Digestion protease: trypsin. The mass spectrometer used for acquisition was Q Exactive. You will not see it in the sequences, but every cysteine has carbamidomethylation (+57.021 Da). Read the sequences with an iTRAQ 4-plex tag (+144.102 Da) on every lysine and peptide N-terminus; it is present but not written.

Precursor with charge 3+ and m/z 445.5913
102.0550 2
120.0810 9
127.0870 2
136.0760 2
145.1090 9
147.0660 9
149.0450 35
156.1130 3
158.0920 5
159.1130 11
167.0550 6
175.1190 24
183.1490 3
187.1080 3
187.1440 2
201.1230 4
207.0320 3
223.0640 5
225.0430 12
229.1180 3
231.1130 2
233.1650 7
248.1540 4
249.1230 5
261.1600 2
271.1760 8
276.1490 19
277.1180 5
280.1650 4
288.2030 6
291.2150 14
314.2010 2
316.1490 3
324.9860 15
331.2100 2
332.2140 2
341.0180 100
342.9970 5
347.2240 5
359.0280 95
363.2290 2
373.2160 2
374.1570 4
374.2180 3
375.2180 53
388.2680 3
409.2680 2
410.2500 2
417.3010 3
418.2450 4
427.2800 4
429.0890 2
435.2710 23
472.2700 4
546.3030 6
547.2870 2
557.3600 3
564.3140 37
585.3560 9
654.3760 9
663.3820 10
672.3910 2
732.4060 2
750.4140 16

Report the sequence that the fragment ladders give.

From precursor m/z 445.5913 and charge 3+, the neutral mass comes to 1333.752 Da.

y ladder as read from the C-terminus, with water plus a proton (19.018) as the base:
y1 175.1190: +156.1012 = R
y2 288.2030: +113.0840 = L/I
y3 435.2710: +147.0680 = F
y4 564.3140: +129.0430 = E
y5 663.3820: +99.0680 = V
y6 750.4140: +87.0320 = S
From the final y ion to the whole peptide (MH+): 584.35 = an unassigned stretch

b series from the N-terminal end, starting value H+ (1.007):
b1 276.1490: +275.1417 = M with the terminal +144.10
b2 375.2180: +99.0690 = V
b3 472.2700: +97.0520 = P
b4 585.3560: +113.0860 = L/I
b5 672.3910: +87.0350 = S

MVPLSVEFIR, calculated mass 1333.755 Da, is the peptide that was matched. These steps cannot tell L from I.

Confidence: very high, 99%
Labelled peaks: 102.0550 -> immonium E | 120.0810 -> immonium F | 145.1090 -> tag ion | 158.0920 -> y1-NH3 | 175.1190 -> y1 | 248.1540 -> a1 | 271.1760 -> y2-NH3 | 276.1490 -> b1 | 288.2030 -> y2 | 316.1490 -> internal SVE | 347.2240 -> a2 | 375.2180 -> b2 | 418.2450 -> y3-NH3 | 435.2710 -> y3 | 472.2700 -> b3 | 546.3030 -> y4-H2O | 547.2870 -> y4-NH3 | 557.3600 -> a4 | 564.3140 -> y4 | 585.3560 -> b4 | 654.3760 -> b5-H2O | 663.3820 -> y5 | 672.3910 -> b5 | 732.4060 -> y6-H2O | 750.4140 -> y6